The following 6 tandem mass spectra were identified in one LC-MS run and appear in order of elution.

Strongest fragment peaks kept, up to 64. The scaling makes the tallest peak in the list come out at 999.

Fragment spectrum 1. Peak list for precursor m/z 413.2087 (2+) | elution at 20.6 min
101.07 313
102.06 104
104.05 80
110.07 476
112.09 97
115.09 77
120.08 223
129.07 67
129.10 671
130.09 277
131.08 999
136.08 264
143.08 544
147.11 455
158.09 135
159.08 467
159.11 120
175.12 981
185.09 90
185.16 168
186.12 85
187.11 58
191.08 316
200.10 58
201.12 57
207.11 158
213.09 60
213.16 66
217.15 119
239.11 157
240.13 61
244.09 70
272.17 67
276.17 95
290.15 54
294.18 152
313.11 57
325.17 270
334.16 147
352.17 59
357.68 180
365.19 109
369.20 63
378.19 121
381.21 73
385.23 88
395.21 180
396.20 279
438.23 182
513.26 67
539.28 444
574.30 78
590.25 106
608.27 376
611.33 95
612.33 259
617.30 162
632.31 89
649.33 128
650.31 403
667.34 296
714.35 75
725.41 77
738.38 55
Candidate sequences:
  SAQTGSFK, 0.99
Stretches of unproven order: none
Fragment assignments: 101.07 (imm. Q); 120.08 (imm. F); 129.10 (y1-H2O+); 130.09 (y1-NH3+); 131.08 (a2+); 147.11 (y1+); 159.08 (b2+); 294.18 (y2+); 325.17 (y6-H2O++); 381.21 (y3+); 438.23 (y4+); 539.28 (y5+); 649.33 (y6-H2O+); 650.31 (y6-NH3+); 667.34 (y6+); 738.38 (y7+)

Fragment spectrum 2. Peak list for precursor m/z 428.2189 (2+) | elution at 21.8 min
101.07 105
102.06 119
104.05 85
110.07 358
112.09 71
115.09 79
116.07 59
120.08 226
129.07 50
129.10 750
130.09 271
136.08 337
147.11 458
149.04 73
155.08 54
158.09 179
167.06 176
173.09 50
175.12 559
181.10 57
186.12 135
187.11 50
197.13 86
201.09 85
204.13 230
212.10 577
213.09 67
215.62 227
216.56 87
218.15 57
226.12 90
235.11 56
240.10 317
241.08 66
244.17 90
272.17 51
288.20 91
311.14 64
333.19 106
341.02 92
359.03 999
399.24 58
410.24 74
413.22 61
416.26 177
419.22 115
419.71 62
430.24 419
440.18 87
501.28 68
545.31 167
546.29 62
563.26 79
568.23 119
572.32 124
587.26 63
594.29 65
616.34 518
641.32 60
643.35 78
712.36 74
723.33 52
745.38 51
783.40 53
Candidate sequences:
  QE[Dehydrated]AEQLR, 0.85
  something else, 0.15
Stretches of unproven order: Q1-E2
Fragment assignments: 101.07 (a1+); 102.06 (imm. E); 112.09 (imm. R-NH3); 158.09 (y1-NH3+); 175.12 (y1+); 212.10 (a2+); 240.10 (b2+); 288.20 (y2+); 311.14 (b3+); 399.24 (y3-NH3+); 416.26 (y3+); 419.22 (precursor-H2O++); 419.71 (precursor-NH3++); 440.18 (b4+); 545.31 (y4+); 568.23 (b5+); 616.34 (y5+)

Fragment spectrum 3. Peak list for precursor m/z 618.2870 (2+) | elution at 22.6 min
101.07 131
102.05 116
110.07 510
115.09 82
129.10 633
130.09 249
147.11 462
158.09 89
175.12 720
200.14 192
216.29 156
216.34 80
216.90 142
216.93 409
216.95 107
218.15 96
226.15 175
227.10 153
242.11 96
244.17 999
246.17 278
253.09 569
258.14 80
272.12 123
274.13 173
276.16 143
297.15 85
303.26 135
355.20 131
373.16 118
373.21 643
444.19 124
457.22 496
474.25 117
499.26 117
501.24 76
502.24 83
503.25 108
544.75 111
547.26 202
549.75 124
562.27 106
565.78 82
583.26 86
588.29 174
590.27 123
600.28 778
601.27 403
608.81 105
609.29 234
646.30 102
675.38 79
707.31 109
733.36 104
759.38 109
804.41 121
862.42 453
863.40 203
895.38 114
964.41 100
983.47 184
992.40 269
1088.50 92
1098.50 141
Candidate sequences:
  HDSHLGSEEPK, 0.99
Stretches of unproven order: S3-H4, G6-S7
Fragment assignments: 102.05 (imm. E); 110.07 (imm. H); 129.10 (y1-H2O+); 130.09 (y1-NH3+); 147.11 (y1+); 226.15 (y2-H2O+); 244.17 (y2+); 253.09 (b2+); 258.14 (internal LGS); 355.20 (y3-H2O+); 373.21 (y3+); 502.24 (y4+); 549.75 (y10++); 562.27 (a5+); 590.27 (b5+); 609.29 (precursor-H2O++); 646.30 (y6+); 759.38 (y7+); 983.47 (y9+); 992.40 (b9+); 1098.50 (y10+)

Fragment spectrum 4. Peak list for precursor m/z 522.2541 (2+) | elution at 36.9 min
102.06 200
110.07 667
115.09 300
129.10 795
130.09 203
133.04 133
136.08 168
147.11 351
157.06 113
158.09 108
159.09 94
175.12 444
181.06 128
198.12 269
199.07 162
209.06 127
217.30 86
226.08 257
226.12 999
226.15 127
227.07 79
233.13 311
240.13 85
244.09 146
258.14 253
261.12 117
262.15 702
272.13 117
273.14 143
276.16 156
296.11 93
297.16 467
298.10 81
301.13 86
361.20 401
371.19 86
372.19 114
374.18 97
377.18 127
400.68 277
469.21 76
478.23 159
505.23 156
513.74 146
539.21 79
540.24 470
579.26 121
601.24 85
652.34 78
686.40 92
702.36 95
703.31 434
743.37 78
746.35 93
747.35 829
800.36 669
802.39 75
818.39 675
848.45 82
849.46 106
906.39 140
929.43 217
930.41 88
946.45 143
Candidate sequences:
  PQAPASSEEK, 0.99
Stretches of unproven order: P4-A5, S6-E8
Fragment assignments: 102.06 (imm. E); 129.10 (y1-H2O+); 130.09 (y1-NH3+); 147.11 (y1+); 198.12 (a2+); 226.12 (b2+); 240.13 (internal APA); 258.14 (y2-H2O+); 276.16 (y2+); 297.16 (b3+); 374.18 (y7++); 377.18 (b4-NH3+); 513.74 (precursor-NH3++); 579.26 (y5+); 601.24 (internal PASSEE); 747.35 (y7+); 818.39 (y8+); 929.43 (y9-NH3+); 946.45 (y9+)

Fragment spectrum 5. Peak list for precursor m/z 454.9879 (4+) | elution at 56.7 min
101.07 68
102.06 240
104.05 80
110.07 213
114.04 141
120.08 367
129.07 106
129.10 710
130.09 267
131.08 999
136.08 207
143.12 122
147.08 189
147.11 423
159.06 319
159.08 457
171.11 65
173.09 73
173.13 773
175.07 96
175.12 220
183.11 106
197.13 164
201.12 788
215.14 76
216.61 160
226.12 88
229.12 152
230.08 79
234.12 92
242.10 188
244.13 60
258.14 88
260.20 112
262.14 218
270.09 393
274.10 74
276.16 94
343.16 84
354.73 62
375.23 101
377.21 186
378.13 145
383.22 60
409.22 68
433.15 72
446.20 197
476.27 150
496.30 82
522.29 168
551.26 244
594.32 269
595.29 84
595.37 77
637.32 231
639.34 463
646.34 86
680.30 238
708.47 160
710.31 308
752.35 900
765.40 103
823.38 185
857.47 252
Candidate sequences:
  SSLNDISDKPEKDQLK, 0.90
Stretches of unproven order: N4-I6, S7-K9, P10-Q14
Fragment assignments: 101.07 (imm. Q); 102.06 (imm. E); 129.10 (y1-H2O+); 130.09 (y1-NH3+); 147.08 (a2+); 147.11 (y1+); 175.07 (b2+); 260.20 (y2+); 594.32 (y10++); 765.40 (y13++); 857.47 (y7+)

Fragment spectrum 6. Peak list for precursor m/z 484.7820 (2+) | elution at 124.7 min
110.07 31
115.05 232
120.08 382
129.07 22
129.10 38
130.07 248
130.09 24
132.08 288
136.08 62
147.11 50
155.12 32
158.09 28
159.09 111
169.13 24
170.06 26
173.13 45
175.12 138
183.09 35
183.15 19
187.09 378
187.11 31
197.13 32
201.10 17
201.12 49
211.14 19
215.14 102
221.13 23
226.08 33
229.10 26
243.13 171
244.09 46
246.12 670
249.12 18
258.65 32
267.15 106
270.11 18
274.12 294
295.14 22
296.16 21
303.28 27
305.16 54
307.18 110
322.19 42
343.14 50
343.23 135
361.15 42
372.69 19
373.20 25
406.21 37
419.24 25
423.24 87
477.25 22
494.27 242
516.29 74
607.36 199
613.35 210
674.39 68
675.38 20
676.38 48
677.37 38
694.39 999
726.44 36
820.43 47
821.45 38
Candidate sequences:
  LEIPPPFR, 0.99
Stretches of unproven order: L1-E2
Fragment assignments: 120.08 (imm. F); 158.09 (y1-NH3+); 175.12 (y1+); 215.14 (a2+); 243.13 (b2+); 258.65 (y4++); 305.16 (y2-NH3+); 307.18 (y5++); 322.19 (y2+); 419.24 (y3+); 516.29 (y4+); 613.35 (y5+); 726.44 (y6+)

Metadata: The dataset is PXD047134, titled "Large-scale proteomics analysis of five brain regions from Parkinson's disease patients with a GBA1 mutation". Taxonomy: Homo sapiens. Recorded for this sample: material: brain tissue; clinical group: idiopathic Parkinson's disease. The protein sample was treated with trypsin for digestion. For these measurements the instrument was Q Exactive HF and fragmentation was done by HCD.